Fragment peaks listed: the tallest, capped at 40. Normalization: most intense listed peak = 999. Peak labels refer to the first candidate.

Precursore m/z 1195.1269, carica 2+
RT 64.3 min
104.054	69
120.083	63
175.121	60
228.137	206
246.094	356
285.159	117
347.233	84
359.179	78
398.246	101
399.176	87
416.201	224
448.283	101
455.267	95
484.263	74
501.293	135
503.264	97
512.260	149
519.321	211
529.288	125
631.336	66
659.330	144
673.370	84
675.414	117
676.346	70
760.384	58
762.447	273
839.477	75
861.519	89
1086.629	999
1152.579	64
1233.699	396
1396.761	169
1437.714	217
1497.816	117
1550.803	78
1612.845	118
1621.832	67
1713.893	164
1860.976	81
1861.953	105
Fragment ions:
y3: 347.233
y4: 448.283
y5: 519.321
y7: 675.414
y8: 762.447
y9: 861.519
y11: 1086.629
y12: 1233.699
y13: 1396.761
y14: 1497.816
y15: 1612.845
y16: 1713.893
y17: 1860.976
b2: 246.094
b3: 359.179
b4: 416.201
b5: 529.288
b4-NH3: 399.176
b5-NH3: 512.260
b6-NH3: 659.330
b7-NH3: 760.384
a5: 501.293
int NIG: 285.159
int NIGL: 398.246
imm(M): 104.054
imm(F): 120.083
Rank 1: MNIGLFTDTYFPQVSGVATSIK, probability 0.95
Formula: C109H169N25O33S | Calculated mass: 2388.2035 Da | Precursor error: +14.9 ppm | Intensity explained: 77% | Backbone bonds with an ion: 16 of 21 | Residues the ladder does not order: M1-N2, P12-Q13, G16-V17, S20-K22
Probable second peptide in the scan: INVQLAEAIGDLTNTYGINVDR (2+, m/z 1195.14): y1 175.121, b2 228.137, b4 455.267, y4 503.264, y6 673.370, b8 839.477, y10 1152.579, y13 1437.714, y14 1550.803, y15 1621.832

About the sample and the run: Sample details: material: bacterial cells; medium: meat simulation medium; time: exponential growth phase. The peptides result from digestion with trypsin. The instrument in this experiment was Q Exactive HF-X; ions were fragmented by HCD.